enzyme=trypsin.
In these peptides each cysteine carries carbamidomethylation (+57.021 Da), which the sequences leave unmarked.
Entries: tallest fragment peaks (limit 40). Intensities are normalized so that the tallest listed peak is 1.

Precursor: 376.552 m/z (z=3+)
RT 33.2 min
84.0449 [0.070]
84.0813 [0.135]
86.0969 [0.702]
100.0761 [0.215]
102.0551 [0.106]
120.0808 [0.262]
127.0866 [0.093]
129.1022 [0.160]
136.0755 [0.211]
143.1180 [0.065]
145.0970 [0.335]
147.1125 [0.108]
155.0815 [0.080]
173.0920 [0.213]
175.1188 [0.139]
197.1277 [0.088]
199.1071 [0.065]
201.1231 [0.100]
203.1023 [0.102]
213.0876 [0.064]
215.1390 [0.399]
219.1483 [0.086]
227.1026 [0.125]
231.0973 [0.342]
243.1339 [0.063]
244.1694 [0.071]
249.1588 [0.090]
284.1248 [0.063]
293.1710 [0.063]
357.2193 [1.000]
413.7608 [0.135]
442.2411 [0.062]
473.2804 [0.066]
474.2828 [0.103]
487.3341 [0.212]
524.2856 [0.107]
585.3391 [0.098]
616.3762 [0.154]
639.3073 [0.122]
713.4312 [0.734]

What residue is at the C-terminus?
The residue is lysine (K).

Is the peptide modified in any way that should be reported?
None.

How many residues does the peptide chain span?
Residues: 10.

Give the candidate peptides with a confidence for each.
ATEIPEAIRK [confident, 99%]

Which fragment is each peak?
84.04 immonium E-H2O, 84.08 immonium K-NH3, 86.10 immonium L/I, 102.06 immonium E, 129.10 y1-H2O, 145.10 a2, 147.11 y1, 155.08 b2-H2O, 173.09 b2, 199.11 int PE-CO, 203.10 int TE-CO, 213.09 int TE-H2O, 215.14 int EI-CO, 227.10 int PE, 231.10 int TE, 243.13 int EI, 244.17 y4(2+), 284.12 b3-H2O, 357.22 y6(2+), 413.76 y7(2+), 487.33 y4, 616.38 y5, 713.43 y6

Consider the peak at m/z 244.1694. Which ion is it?
m/z 244.1694 corresponds to y4(2+), i.e. the last 4 residues (AIRK), charge 2+.

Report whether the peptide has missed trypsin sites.
Yes, 1; the enzyme did not cut after R9.